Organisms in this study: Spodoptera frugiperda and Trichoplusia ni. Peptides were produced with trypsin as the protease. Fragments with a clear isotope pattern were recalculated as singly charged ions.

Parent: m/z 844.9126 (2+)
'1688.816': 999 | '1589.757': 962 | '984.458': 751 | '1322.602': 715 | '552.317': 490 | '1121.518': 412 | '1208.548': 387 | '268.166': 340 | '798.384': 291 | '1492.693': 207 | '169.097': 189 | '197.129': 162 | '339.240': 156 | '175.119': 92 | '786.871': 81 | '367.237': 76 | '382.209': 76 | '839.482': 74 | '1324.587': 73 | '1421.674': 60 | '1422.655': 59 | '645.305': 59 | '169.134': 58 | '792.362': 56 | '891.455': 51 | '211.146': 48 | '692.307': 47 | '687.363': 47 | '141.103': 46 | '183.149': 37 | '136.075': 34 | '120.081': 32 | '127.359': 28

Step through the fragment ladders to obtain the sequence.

Given a precursor m/z of 844.9126 and a charge of 2+, the neutral mass equals 1687.811 Da.

y ions, from the C-terminus, starting at water plus a proton (19.018):
y1 175.119: +156.101 = R
y? 552.317: +377.198 = an unread stretch
y? 798.384: +246.067 = perhaps D + M (order unknown)
y? 984.458: +186.074 = W
y? 1121.518: +137.060 = H
y? 1208.548: +87.030 = S
y? 1322.602: +114.054 = N
y? 1421.674: +99.072 = V
y? 1492.693: +71.019 = A
y? 1589.757: +97.064 = P
Gap between the last y ion and the whole peptide (MH+): 99.06 = V

b ladder as read from the N-terminus, with a proton (1.007) as the base:
b2 197.129: +196.122 = perhaps P + V (order unknown)
b3 268.166: +71.037 = A
b4 367.237: +99.071 = V
b? 891.455: +524.218 = an unread stretch

Sequence with mass gaps: VPAVNSHW[246.067][377.198]R.

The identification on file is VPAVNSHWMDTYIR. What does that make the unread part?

246.067: MD, 246.067 by calculation
377.198: TYI, 377.195 by calculation
Calculated mass 1687.814 Da; observed 1687.811 Da.

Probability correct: 99%
Assigned peaks: imm. Y = 136.075, internal PA-CO = 141.103, internal PA = 169.097, a2 = 169.134, y1 = 175.119, b2 = 197.129, b3 = 268.166, a4 = 339.240, b4 = 367.237, internal PAVN = 382.209, y4 = 552.317, b7-H2O = 687.363, b12-H2O++ = 692.307, y13-NH3++ = 786.871, y6 = 798.384, b8 = 891.455, y7 = 984.458, y8 = 1121.518, y9 = 1208.548, y10 = 1322.602, y11 = 1421.674, y12 = 1492.693, y13 = 1589.757, prec = 1688.816